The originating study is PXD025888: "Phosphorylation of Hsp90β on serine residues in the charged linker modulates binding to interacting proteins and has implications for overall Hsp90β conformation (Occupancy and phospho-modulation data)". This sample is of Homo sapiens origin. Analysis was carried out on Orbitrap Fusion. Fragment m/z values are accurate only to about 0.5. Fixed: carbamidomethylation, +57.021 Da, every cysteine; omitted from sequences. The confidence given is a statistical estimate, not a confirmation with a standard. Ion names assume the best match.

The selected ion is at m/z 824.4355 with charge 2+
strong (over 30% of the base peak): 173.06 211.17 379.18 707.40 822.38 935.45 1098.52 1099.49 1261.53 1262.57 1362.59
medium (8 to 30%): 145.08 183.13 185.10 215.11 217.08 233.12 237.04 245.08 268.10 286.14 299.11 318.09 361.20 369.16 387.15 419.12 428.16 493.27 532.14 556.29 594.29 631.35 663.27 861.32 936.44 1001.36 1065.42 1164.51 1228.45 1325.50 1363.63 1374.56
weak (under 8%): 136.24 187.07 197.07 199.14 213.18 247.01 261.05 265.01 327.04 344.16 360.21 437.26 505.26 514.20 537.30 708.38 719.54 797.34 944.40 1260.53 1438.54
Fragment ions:
a2 145.08
b2 173.06
y1 185.10
y2-NH3 265.01
b3-H2O 268.10
b3 286.14
y3-H2O 361.20
b4-H2O 369.16
y3 379.18
b4 387.15
y4 493.27
b5-H2O 532.14
y5 594.29
y10 2+ 631.35
y6 707.40
y6 iso1 708.38
y7 822.38
y8 935.45
y8 iso1 936.44
y9 1098.52
y9 iso1 1099.49
y10 1261.53
y10 iso1 1262.57
y11 1362.59
y11 iso1 1363.63
Possible sequences:
  TALTYYLDITNPPR[Label:13C(6)15N(4)] (0.99)
Modifications: a heavy SILAC label on R14
Formula: C69[13C]6H116N14[15N]4O23
Theoretical neutral mass: 1646.8543 Da
Precursor mass error: +1.3 ppm
Matched intensity: 63%
From protein: NADPH--cytochrome P450 reductase (POR, P16435)